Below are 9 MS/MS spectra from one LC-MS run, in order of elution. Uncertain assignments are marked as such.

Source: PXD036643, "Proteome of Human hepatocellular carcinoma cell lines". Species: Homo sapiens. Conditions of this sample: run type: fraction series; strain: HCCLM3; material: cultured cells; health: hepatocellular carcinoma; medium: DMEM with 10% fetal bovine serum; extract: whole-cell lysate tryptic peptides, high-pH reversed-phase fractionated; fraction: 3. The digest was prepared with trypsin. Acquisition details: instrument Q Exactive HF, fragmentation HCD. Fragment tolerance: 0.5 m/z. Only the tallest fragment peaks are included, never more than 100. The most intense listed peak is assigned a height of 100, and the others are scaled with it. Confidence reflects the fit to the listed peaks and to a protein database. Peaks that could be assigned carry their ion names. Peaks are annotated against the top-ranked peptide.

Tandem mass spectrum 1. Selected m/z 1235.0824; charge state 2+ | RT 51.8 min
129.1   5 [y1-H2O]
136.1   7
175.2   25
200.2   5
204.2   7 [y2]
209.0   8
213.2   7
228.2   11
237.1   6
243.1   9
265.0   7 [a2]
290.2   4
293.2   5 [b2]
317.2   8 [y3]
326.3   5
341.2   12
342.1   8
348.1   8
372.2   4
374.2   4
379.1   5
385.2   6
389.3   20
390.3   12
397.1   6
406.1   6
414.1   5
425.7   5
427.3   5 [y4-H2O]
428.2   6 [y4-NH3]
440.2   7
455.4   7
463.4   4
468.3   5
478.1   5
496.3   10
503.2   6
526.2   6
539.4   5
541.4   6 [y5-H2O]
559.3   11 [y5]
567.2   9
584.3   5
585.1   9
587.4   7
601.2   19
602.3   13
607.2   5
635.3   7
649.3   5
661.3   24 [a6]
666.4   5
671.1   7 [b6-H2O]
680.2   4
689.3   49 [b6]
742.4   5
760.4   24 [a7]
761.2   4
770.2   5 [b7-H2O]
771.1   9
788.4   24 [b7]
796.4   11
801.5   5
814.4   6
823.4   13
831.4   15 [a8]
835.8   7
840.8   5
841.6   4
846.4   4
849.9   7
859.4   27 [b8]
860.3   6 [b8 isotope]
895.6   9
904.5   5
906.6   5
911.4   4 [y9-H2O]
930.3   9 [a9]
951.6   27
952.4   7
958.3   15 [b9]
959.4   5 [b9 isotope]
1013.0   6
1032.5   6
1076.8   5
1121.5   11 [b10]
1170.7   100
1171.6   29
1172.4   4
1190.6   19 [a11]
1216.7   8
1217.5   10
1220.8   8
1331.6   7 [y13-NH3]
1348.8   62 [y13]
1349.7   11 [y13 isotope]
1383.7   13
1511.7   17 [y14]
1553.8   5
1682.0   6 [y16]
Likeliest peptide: YESGDHVAVYPANDSALVNQLGK with a sodium ion in place of a proton (+21.982 Da); the site is not settled [90%]
From protein: NADPH--cytochrome P450 reductase (POR, P16435)
Species: Homo sapiens
Precursor neutral mass: 2468.150 Da

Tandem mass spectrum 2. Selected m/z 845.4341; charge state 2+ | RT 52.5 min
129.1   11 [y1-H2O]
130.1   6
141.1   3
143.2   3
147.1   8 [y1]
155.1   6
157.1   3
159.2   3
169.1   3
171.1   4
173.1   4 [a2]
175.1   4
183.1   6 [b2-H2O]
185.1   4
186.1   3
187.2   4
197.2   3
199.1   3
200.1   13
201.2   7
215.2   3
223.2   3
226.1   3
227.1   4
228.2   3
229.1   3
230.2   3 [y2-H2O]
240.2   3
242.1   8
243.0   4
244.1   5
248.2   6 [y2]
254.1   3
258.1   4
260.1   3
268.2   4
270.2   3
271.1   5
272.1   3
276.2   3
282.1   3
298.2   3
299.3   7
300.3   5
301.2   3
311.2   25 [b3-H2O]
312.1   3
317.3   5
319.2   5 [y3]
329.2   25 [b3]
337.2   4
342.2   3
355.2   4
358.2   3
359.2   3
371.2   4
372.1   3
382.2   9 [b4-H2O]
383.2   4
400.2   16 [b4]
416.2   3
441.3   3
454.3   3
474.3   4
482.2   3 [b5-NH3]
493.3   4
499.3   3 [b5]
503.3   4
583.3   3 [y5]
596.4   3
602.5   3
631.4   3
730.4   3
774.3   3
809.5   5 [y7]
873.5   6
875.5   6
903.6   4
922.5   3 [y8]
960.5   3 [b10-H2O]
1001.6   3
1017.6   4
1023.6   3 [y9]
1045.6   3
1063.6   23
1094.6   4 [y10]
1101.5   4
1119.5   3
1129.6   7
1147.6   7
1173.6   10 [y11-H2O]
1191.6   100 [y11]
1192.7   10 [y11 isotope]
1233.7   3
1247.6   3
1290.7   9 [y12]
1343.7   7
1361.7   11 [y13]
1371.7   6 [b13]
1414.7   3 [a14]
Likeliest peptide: EAQAVPATLPELEATK with a sodium ion in place of a proton (+21.982 Da); the site is not settled [90%]
From protein: Plectin (PLEC, Q15149)
Species: Homo sapiens
Precursor neutral mass: 1688.854 Da

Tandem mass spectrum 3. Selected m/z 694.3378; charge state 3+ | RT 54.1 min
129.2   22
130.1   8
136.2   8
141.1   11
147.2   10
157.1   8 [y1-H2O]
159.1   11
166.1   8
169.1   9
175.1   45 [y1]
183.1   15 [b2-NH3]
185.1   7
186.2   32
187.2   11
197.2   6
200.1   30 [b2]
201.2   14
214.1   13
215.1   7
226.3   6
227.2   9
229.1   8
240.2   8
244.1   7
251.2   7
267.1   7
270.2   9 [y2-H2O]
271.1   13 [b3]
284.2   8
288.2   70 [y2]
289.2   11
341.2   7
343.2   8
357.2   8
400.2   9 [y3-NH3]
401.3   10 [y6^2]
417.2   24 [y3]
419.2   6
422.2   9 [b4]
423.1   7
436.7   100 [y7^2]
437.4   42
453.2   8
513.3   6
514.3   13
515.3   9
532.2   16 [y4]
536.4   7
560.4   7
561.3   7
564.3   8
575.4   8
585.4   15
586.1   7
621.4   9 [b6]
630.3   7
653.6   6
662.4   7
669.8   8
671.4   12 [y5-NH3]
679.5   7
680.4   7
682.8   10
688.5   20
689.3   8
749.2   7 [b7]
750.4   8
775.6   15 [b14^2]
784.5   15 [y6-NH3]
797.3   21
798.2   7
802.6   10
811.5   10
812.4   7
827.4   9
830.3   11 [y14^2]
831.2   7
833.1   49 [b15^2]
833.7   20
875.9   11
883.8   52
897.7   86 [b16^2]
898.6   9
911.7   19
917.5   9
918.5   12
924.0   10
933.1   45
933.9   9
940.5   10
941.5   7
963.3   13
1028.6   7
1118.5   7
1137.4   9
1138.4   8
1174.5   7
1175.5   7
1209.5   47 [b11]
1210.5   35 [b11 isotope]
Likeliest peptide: AQAEAQQPTFDALRDELR with a sodium ion in place of a proton (+21.982 Da) (unlocalised) [90%]
From protein: Plectin (PLEC, Q15149)
Species: Homo sapiens
Precursor neutral mass: 2079.992 Da

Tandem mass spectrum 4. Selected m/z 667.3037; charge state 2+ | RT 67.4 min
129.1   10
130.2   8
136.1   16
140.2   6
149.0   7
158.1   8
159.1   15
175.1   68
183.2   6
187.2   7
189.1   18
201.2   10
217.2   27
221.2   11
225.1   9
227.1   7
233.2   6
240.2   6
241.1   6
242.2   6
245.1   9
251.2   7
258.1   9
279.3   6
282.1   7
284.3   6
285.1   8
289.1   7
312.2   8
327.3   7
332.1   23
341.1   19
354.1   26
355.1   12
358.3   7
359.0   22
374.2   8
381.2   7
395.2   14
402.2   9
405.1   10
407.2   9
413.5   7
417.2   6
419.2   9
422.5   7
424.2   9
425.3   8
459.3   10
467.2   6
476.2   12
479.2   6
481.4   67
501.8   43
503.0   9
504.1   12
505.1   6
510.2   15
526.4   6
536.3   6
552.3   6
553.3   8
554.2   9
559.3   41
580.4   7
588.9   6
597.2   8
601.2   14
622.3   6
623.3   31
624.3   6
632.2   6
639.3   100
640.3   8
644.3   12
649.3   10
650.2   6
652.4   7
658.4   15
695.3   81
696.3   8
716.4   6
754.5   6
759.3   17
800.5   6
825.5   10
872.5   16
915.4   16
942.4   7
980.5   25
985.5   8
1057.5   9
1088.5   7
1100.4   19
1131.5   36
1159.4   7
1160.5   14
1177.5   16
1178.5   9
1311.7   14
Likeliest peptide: unknown
Precursor neutral mass: 1332.593 Da

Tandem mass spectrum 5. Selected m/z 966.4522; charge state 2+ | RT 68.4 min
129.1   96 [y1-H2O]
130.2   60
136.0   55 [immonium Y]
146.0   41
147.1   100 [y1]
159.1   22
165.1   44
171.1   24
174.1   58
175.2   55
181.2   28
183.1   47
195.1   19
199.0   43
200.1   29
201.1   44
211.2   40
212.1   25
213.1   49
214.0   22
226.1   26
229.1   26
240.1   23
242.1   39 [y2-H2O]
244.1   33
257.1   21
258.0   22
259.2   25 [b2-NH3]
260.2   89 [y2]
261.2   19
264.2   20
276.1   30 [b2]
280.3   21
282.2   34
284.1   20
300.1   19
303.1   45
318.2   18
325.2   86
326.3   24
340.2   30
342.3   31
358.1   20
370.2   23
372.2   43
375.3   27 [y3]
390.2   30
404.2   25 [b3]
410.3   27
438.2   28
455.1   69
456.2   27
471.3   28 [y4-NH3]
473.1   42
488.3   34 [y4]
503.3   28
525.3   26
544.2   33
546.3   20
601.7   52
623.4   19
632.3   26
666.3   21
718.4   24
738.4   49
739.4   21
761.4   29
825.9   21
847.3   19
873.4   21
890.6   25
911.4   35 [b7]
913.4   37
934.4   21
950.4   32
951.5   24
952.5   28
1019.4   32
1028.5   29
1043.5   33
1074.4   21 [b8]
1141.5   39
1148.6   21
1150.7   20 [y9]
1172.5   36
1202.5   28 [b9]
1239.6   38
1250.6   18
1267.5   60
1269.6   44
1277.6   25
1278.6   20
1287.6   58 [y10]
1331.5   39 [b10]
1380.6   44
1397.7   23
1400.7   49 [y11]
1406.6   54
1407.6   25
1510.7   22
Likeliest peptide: M[+15.9949]QQQLDEYQELLDIK with a sodium ion in place of a proton (+21.982 Da); the site is not settled [90%]
From protein: Prelamin-A/C (LMNA, P02545)
Species: Homo sapiens
Precursor neutral mass: 1930.890 Da

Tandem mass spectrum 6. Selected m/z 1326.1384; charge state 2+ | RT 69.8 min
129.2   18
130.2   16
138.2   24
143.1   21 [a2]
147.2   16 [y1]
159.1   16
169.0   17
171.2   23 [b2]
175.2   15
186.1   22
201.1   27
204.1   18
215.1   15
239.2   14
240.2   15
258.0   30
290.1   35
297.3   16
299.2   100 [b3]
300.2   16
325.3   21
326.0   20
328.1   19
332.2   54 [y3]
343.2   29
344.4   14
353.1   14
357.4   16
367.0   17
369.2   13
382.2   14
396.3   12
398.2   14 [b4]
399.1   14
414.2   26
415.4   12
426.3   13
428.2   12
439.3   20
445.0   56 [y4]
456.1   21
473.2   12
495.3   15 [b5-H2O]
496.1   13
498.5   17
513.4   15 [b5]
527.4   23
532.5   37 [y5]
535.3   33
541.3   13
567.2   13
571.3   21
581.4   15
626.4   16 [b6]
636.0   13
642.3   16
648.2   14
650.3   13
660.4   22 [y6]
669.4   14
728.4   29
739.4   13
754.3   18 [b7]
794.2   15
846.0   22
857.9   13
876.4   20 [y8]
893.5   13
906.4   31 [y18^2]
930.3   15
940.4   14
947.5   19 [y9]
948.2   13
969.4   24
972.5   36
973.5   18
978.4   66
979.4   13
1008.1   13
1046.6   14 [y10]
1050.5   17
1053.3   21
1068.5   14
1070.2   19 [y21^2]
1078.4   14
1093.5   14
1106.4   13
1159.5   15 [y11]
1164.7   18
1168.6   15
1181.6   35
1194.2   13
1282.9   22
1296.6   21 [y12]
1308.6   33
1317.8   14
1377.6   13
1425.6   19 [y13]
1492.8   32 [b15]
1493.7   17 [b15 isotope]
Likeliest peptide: GLQVDLQSDGAAAEDIVASEQSLGQK + a sodium ion in place of a proton (+21.982 Da) (site open) [90%]
From protein: DNA replication licensing factor MCM4 (MCM4, P33991)
Species: Homo sapiens
Precursor neutral mass: 2650.262 Da

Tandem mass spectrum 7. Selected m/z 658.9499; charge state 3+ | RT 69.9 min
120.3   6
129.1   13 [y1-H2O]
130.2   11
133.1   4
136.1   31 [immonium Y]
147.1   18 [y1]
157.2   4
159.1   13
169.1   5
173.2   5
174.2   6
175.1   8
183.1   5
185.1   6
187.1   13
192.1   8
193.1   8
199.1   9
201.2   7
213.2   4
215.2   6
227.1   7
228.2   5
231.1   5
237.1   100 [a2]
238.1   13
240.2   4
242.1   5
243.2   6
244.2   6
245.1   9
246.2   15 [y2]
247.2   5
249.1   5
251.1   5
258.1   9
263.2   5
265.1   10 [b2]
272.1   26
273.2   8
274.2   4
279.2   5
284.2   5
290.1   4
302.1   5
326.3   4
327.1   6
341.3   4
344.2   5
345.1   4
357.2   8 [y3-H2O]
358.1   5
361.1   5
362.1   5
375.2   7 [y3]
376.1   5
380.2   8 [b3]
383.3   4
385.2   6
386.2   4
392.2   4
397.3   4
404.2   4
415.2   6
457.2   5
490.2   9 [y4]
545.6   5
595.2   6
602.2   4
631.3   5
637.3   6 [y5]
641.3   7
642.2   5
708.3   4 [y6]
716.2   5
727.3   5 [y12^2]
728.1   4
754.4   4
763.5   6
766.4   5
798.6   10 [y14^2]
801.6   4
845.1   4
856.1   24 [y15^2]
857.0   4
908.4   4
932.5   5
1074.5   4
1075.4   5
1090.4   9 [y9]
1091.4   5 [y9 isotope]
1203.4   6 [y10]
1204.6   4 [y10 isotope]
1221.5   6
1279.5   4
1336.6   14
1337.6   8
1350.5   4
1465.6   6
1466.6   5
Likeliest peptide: TYDAASYIC[+57.0215]EAAFDEVK with a sodium ion in place of a proton (+21.982 Da); the site is not settled [90%]
From protein: Lamina-associated polypeptide 2, isoform alpha (TMPO, P42166)
Species: Homo sapiens
Precursor neutral mass: 1973.828 Da

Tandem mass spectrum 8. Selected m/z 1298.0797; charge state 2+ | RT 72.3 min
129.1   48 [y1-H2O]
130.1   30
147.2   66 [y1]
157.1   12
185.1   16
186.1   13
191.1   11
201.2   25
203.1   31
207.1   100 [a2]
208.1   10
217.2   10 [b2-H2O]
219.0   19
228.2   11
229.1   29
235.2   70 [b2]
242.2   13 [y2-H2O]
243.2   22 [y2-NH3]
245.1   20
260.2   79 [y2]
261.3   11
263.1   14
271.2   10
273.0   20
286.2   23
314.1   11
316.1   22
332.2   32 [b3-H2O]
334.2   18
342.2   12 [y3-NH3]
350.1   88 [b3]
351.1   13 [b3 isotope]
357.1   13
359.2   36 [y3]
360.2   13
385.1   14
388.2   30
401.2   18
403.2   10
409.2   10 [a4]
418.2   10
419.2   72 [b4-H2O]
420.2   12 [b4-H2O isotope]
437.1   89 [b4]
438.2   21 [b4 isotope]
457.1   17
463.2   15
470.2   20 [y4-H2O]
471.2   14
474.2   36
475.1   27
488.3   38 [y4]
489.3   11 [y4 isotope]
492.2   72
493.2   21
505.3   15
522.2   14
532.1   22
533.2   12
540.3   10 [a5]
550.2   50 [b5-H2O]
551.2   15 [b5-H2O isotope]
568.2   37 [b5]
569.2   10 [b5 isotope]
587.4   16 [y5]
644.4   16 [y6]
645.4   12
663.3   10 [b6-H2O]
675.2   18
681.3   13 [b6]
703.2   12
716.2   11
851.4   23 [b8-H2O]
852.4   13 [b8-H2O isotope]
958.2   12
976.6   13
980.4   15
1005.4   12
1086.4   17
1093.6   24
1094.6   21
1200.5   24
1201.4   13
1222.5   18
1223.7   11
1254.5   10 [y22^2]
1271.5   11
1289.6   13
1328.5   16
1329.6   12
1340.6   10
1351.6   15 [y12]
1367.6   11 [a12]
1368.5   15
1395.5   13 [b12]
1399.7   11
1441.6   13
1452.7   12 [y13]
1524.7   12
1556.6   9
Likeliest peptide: SFDSMISTNC[+57.0215]TEELENAGVEVLK and a sodium ion in place of a proton (+21.982 Da), position not fixed by the fragments [90%]
From protein: Glutathione reductase, mitochondrial (GSR, P00390)
Species: Homo sapiens
Precursor neutral mass: 2594.145 Da

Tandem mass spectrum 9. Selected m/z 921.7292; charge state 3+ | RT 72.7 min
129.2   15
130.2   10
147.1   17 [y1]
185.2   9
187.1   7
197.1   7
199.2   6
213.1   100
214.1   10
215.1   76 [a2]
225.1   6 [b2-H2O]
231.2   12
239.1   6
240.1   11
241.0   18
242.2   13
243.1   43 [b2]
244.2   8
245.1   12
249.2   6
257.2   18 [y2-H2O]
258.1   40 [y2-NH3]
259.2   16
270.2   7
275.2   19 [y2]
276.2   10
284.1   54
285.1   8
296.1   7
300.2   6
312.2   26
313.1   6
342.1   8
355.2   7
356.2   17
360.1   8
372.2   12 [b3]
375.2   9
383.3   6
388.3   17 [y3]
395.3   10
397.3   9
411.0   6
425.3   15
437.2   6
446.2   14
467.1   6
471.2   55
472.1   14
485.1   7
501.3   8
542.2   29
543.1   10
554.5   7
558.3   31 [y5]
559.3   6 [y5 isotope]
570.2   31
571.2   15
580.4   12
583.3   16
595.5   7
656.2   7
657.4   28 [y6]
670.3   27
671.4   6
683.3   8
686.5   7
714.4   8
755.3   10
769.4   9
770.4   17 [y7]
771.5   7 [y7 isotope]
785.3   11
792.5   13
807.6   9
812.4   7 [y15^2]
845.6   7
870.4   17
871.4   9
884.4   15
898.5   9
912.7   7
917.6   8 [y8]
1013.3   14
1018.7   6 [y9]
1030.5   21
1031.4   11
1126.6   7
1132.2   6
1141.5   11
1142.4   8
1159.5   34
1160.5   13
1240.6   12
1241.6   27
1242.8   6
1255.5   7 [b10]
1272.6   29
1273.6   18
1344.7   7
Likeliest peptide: LEEEDEDEEDGESGC[+57.0215]TFLVGLIQK plus a sodium ion in place of a proton (+21.982 Da), site not determined [90%]
From protein: Calpain-2 catalytic subunit (CAPN2, P17655)
Species: Homo sapiens
Precursor neutral mass: 2762.166 Da